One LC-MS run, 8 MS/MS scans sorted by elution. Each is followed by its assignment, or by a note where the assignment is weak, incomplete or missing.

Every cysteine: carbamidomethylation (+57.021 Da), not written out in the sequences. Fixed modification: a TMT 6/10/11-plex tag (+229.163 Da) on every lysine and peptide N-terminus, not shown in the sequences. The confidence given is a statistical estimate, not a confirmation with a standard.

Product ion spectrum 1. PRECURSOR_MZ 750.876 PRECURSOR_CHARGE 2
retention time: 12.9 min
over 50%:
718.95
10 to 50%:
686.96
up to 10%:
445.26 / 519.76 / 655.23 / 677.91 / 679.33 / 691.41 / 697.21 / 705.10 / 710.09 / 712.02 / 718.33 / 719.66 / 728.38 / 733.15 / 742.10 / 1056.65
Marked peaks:
742.10: precursor-H2O++
Best match: EEQM[+15.9949]NTM[+15.9949]K, probability 60%

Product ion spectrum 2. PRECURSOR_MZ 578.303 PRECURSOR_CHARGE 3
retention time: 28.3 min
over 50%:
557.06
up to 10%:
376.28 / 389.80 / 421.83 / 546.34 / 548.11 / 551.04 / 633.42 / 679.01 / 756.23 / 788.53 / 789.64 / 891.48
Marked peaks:
421.83: b5++
891.48: y5
633.42: y3
Best match: M[+15.9949]PRPDEEQEK, probability 90%
Monoisotopic mass: 1731.8867 Da
Explained intensity: 6%
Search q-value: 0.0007
Protein match: G-patch domain and KOW motifs-containing protein (GPKOW, Q92917)
Order not shown by the fragments: M1-D5, Q8-K10

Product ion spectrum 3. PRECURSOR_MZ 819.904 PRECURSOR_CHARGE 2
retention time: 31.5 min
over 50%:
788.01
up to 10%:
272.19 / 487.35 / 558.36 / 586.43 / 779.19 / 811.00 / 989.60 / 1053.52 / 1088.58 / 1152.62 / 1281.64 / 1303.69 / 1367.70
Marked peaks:
586.43: b3
1053.52: y9
1367.70: b10
487.35: b2
272.19: y2
1152.62: y10
558.36: a3
1281.64: y11
Best match: QEVPM[+15.9949]YTGSEPR, probability 90%
Monoisotopic mass: 1637.7922 Da
Explained intensity: 19%
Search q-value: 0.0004
Protein match: Constitutive coactivator of peroxisome proliferator-activated receptor gamma (FAM120B, Q96EK7)
Order not shown by the fragments: P4-E10, P11-R12

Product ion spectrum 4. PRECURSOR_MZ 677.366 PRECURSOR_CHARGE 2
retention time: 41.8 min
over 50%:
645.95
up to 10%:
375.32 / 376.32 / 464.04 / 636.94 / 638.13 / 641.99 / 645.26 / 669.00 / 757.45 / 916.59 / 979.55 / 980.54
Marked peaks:
375.32: y3
979.55: b7
Best match: STLM[+15.9949]VSDVTR, probability 60%

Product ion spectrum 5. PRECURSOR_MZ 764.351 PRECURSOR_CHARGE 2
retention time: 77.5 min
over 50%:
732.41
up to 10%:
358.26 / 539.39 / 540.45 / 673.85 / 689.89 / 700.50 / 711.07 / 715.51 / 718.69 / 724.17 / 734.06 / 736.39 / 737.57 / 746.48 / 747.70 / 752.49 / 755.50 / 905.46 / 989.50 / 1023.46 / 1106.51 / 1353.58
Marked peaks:
755.50: precursor-H2O++
1353.58: b9
Best match: QM[+15.9949]GSYSCFFR, probability 90%
Monoisotopic mass: 1526.6849 Da
Explained intensity: 3%
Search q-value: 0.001
Protein match: Embigin (EMB, Q6PCB8)
Order not shown by the fragments: Q1-F9

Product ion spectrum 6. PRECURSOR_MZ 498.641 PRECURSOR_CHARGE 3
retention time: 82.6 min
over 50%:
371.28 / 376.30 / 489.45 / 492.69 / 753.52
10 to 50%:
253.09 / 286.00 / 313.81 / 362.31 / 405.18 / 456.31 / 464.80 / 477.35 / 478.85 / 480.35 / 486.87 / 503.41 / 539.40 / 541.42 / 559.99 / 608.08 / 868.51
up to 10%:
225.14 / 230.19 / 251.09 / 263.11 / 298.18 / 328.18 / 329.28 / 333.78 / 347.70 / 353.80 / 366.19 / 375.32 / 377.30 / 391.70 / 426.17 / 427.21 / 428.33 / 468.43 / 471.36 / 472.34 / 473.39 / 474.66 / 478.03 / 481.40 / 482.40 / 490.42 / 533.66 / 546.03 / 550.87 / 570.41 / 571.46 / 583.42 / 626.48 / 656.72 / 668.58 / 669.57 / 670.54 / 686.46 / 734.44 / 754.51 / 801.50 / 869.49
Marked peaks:
489.45: y2
371.28: y4++
376.30: y1
492.69: precursor-H2O+++
753.52: b5
868.51: b6
313.81: y3++
559.99: b8++
362.31: y4-H2O++
541.42: b3
503.41: b7++
477.35: y6++
754.51: b5 isotope
490.42: y2 isotope
428.33: b2
869.49: b6 isotope
329.28: b1
472.34: y2-NH3
583.42: y8++
471.36: y2-H2O
626.48: y3
Best match: VVLPDDHLK, probability 99%
Monoisotopic mass: 1492.9019 Da
Explained intensity: 68%
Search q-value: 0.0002
Protein match: Reticulon-3 (RTN3, O95197)
Order not shown by the fragments: P4-D5

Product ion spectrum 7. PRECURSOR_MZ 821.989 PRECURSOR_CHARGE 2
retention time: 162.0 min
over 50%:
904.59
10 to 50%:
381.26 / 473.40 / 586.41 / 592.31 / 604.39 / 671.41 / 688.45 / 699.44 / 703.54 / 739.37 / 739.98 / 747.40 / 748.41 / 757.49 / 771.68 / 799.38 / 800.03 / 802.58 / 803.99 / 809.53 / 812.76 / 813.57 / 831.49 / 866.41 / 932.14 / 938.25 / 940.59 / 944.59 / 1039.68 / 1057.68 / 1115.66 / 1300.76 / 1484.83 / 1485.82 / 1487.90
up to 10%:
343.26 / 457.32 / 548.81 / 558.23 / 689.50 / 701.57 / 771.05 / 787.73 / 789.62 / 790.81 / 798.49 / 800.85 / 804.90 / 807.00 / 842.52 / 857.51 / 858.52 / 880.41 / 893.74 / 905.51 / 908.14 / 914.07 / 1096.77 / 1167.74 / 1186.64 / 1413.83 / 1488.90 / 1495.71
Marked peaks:
1300.76: y12
699.44: b4
586.41: b3
671.41: a4
940.59: b6
1057.68: y10
1039.68: b7
944.59: y9
604.39: y6
831.49: y8
703.54: y7
457.32: b2
1186.64: y11
343.26: b1
1167.74: b9
1096.77: b8
Best match: LNELIQVGATTVR, probability 99%
Monoisotopic mass: 1641.9617 Da
Explained intensity: 24%
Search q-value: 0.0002
Protein match: Protein cramped-like (CRAMP1, Q96RY5)
Order not shown by the fragments: T10-R13

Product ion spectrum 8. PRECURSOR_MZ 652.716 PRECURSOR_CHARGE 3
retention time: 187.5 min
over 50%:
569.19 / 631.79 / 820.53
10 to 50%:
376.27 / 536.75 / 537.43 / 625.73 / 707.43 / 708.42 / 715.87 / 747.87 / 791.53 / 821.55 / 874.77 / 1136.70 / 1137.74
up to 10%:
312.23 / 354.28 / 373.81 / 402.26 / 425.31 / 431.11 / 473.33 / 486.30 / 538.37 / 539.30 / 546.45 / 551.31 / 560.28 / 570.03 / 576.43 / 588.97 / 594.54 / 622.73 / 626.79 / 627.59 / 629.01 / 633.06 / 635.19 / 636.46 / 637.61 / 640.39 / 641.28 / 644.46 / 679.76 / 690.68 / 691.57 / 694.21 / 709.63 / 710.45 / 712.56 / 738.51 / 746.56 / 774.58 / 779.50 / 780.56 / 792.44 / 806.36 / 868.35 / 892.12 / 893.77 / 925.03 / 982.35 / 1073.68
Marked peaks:
569.19: y9++
820.53: b6
707.43: b5
708.42: b5 isotope
1136.70: y9
625.73: y10++
402.26: b2
636.46: b4
425.31: y3
779.50: y6
473.33: b3
312.23: y2
Best match: TAAYAIPM[+15.9949]LQLLLHR, probability 99%
Monoisotopic mass: 1955.1229 Da
Explained intensity: 35%
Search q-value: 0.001
Protein match: Probable ATP-dependent RNA helicase DDX56 (DDX56, Q9NY93)
Order not shown by the fragments: T1-A2, P7-L9, Q10-L12, H14-R15

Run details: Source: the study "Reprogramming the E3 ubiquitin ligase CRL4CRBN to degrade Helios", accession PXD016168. Species of origin: Homo sapiens. The study develops small-molecule molecular glues that reprogram the CRL4-CRBN E3 ligase to degrade the Treg transcription factor Helios. Global proteomics in Jurkat cells treated with DMSO (triplicate) or 1 µM of compound ALV1 or ALV2 for 4 hours assesses degradation selectivity, with all conditions multiplexed in one TMT 11-plex pool analysed as 24 fractions. Sample conditions: run type: fraction series; strain: Jurkat; material: cells; health: T-cell acute lymphoblastic leukemia cell line; time: 4 hours; tmt channels: vehicle (DMSO) x3, ALV1 1 µM, ALV2 1 µM; fraction: 24. The digesting enzyme was trypsin. Fragment spectra were generated by CID and measured on Orbitrap Fusion Lumos. Low-resolution MS/MS; allow 0.5 m/z on fragment masses.